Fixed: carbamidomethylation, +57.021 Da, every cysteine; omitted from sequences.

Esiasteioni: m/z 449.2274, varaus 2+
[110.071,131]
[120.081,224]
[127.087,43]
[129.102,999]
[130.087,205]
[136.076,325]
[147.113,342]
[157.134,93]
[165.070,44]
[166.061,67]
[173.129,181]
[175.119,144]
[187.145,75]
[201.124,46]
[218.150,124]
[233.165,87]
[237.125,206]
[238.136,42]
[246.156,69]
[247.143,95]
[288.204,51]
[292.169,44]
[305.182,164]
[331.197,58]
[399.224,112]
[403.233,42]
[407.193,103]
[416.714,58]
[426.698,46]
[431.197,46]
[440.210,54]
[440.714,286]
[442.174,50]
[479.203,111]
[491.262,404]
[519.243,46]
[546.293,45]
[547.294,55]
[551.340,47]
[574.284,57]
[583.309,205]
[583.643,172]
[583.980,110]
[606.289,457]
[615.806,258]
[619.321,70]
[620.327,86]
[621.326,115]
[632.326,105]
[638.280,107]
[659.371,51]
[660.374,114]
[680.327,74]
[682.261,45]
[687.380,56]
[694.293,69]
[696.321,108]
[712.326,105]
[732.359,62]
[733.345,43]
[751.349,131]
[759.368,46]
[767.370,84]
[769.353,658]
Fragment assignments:
y1-H2O	129.102
y1-NH3	130.087
imm Y	136.076
y1	147.113
y2-NH3	201.124
y2	218.150
b2	292.169
y3	305.182
b3	407.193
p-NH3 2+	440.714
y4	491.262
y5	606.289
b6	751.349
y6	769.353
Candidate: KYN(+0.98)WSAK
Certainty: confident
Mods: deamidation on N3; Formula: C42H60N10O12; Share of listed intensity explained: 49%; Bond coverage: 6 of 6; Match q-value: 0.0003

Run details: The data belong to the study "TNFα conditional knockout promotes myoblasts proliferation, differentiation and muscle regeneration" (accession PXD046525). The sample originates from Mus musculus. The sample: material: primary myoblasts; genotype: floxed control (Tnf flox); time: 2 days differentiation; extract: nuclear protein fraction. The proteins were cleaved with trypsin. Instrument: Orbitrap Exploris 480, HCD.